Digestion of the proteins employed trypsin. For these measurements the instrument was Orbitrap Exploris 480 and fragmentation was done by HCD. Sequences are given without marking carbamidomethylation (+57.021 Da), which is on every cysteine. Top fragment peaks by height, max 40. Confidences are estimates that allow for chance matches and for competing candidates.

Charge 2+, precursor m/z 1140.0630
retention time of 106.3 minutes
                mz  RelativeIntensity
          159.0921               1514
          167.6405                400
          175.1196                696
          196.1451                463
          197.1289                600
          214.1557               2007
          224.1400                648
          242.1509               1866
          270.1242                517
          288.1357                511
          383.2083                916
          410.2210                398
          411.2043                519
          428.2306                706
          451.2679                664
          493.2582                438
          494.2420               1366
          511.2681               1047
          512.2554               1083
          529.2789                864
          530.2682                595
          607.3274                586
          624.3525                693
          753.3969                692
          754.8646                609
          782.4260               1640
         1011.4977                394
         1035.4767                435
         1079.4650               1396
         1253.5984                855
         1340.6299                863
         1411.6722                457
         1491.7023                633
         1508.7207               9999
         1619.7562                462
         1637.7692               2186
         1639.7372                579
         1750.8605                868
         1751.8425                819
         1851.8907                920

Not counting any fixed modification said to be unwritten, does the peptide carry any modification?
Nope.

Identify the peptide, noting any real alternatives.
QIWTLEPASGNANDSMIYLR
Reliability: 99%

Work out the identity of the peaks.
175.12 y1 | 451.27 y3 | 782.43 y6 | 1011.50 y8 | 1253.60 y11 | 1340.63 y12 | 1411.67 y13 | 1508.72 y14 | 754.86 y14 2+ | 1637.77 y15 | 1750.86 y16 | 1851.89 y17 | 242.15 b2 | 428.23 b3 | 529.28 b4 | 1491.70 y14-NH3 | 1619.76 y15-H2O | 224.14 b2-H2O | 410.22 b3-H2O | 411.20 b3-NH3 | 511.27 b4-H2O | 512.26 b4-NH3 | 624.35 b5-H2O | 753.40 b6-H2O | 214.16 a2 | 270.12 int. WT-H2O | 288.14 int. WT | 159.09 imm(W)

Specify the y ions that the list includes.
y1, y3, y6, y8, y11, y12, y13, y14, y15, y16 and y17.